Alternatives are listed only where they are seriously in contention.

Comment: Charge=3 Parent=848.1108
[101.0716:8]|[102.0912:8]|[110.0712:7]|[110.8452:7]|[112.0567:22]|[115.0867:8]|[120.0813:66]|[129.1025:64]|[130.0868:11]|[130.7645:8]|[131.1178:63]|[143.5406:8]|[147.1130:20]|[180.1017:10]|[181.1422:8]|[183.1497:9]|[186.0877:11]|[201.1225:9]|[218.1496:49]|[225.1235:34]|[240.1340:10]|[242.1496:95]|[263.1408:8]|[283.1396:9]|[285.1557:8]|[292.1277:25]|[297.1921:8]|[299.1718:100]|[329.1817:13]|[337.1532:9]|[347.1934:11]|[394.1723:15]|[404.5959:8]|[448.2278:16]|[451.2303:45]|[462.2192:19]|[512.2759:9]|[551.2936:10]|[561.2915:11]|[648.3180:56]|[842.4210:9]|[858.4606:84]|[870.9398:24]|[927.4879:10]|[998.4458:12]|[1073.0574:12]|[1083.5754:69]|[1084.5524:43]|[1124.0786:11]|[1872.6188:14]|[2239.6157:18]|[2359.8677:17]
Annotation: y1 (147.1130); y2 (218.1496); y3 (347.1934); y4 (462.2192); y5 (561.2915); y6 (648.3180); y8 (858.4606); y10 (1083.5754); y16^2 (842.4210); y17^2 (870.9398); y18^2 (927.4879); y21^2 (1073.0574); b2 (242.1496); b3 (299.1718); y1-H2O (129.1025); y1-NH3 (130.0868); y2-NH3 (201.1225); y3-H2O (329.1817); b2-NH3 (225.1235); internal QG (186.0877); internal QGV (285.1557); internal SGF (292.1277); internal PISVD (512.2759); imm. Q (101.0716); imm. F (120.0813)
Peptide call: IQGVSGFLGTAGNEKPQPISVDEAK, probability 99%
Elemental formula: C111H180N30O38
Calculated monoisotopic mass: 2541.3075 Da
Explained intensity: 67%
Protein match: Transcription termination/antitermination protein NusG (nusG, S6A7Z4)
Residues whose order the peaks leave open: I1-Q2, S5-F7, T10-K15, P16-Q17, P18-I19

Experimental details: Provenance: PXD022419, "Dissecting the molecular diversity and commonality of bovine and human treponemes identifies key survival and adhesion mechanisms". Sample conditions: organism: Treponema pedis; material: cell pellet. The digesting enzyme was trypsin. Tandem mass spectra were obtained on Q Exactive.